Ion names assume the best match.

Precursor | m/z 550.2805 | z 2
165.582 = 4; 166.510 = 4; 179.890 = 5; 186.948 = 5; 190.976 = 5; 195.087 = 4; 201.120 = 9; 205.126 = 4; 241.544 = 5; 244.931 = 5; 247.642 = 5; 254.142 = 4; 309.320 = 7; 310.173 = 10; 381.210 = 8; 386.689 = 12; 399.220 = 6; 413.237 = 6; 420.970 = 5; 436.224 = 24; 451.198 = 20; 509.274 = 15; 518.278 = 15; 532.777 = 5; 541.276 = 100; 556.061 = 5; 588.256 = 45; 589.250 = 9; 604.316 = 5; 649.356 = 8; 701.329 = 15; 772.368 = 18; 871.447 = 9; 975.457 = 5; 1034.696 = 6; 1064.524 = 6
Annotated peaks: 451.198: y3, 588.256: y4, 701.329: y5, 772.368: y6, 386.689: y6²⁺, 871.447: y7, 436.224: y7²⁺, 399.220: b4, 649.356: b6, 310.173: b3-H2O, 381.210: b4-H2O, 201.120: a2, 518.278: precursor-CH4SO²⁺, 541.276: precursor-H2O²⁺
Top hit: EVVAIHREM[+15.9949]
Match probability: 0.99
PTMs: oxidation on M9
Error: -2.5 ppm
Intensity explained: 71%
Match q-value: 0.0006
Organism: Homo sapiens

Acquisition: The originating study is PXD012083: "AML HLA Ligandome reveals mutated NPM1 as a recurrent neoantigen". Species: Homo sapiens. Recorded for this sample: material: peripheral blood mononuclear cells; clinical group: acute myeloid leukemia; extract: HLA-bound peptides (immunoprecipitation). The peptides were measured without protease digestion. Frag. method: CID.